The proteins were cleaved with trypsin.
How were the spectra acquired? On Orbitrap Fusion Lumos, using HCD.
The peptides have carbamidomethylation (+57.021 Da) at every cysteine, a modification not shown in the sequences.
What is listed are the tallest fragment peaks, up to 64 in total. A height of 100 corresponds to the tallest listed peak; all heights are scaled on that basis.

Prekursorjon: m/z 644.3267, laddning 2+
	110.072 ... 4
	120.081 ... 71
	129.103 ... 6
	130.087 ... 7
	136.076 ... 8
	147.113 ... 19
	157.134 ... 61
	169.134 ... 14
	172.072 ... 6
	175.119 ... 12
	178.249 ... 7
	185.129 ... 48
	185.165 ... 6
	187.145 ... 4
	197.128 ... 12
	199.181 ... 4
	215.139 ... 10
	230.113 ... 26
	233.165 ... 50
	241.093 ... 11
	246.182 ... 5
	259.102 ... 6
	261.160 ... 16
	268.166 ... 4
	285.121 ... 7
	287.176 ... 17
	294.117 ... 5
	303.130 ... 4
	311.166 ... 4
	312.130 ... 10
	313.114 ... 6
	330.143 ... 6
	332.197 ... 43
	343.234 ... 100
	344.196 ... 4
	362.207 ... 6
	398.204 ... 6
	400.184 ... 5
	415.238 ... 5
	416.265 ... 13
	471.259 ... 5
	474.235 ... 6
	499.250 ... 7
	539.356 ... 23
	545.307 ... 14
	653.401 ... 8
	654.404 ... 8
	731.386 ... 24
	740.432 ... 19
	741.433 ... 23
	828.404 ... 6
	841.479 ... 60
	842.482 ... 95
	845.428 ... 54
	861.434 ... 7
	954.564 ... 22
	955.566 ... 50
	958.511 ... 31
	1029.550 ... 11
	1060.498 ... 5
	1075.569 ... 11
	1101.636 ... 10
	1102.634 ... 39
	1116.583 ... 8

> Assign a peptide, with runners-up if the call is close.
GNSAINWEGLAR (near certain)

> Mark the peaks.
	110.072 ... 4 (?)
	120.081 ... 71 (?)
	129.103 ... 6 (?)
	130.087 ... 7 (?)
	136.076 ... 8 (?)
	147.113 ... 19 (?)
	157.134 ... 61 (?)
	169.134 ... 14 (?)
	172.072 ... 6 (b2)
	175.119 ... 12 (y1)
	178.249 ... 7 (?)
	185.129 ... 48 (?)
	185.165 ... 6 (?)
	187.145 ... 4 (?)
	197.128 ... 12 (?)
	199.181 ... 4 (?)
	215.139 ... 10 (?)
	230.113 ... 26 (?)
	233.165 ... 50 (?)
	241.093 ... 11 (b3-H2O)
	246.182 ... 5 (?)
	259.102 ... 6 (b3)
	261.160 ... 16 (?)
	268.166 ... 4 (?)
	285.121 ... 7 (?)
	287.176 ... 17 (?)
	294.117 ... 5 (?)
	303.130 ... 4 (?)
	311.166 ... 4 (?)
	312.130 ... 10 (b4-H2O)
	313.114 ... 6 (b4-NH3)
	330.143 ... 6 (b4)
	332.197 ... 43 (?)
	343.234 ... 100 (?)
	344.196 ... 4 (?)
	362.207 ... 6 (?)
	398.204 ... 6 (?)
	400.184 ... 5 (?)
	415.238 ... 5 (?)
	416.265 ... 13 (y4)
	471.259 ... 5 (?)
	474.235 ... 6 (?)
	499.250 ... 7 (?)
	539.356 ... 23 (?)
	545.307 ... 14 (y5)
	653.401 ... 8 (?)
	654.404 ... 8 (?)
	731.386 ... 24 (y6)
	740.432 ... 19 (?)
	741.433 ... 23 (?)
	828.404 ... 6 (y7-NH3)
	841.479 ... 60 (?)
	842.482 ... 95 (?)
	845.428 ... 54 (y7)
	861.434 ... 7 (?)
	954.564 ... 22 (?)
	955.566 ... 50 (?)
	958.511 ... 31 (y8)
	1029.550 ... 11 (y9)
	1060.498 ... 5 (?)
	1075.569 ... 11 (?)
	1101.636 ... 10 (?)
	1102.634 ... 39 (?)
	1116.583 ... 8 (y10)
Apparently also in the isolation window: ALFITSNPVPVK, charge 2, m/z 643.38; its peaks: y1 147.113, b2 185.129, y2 246.182, b3 332.197, y3 343.234, y5 539.356, y6 653.401, y7 740.432, y8 841.479, y9 954.564, y10 1101.636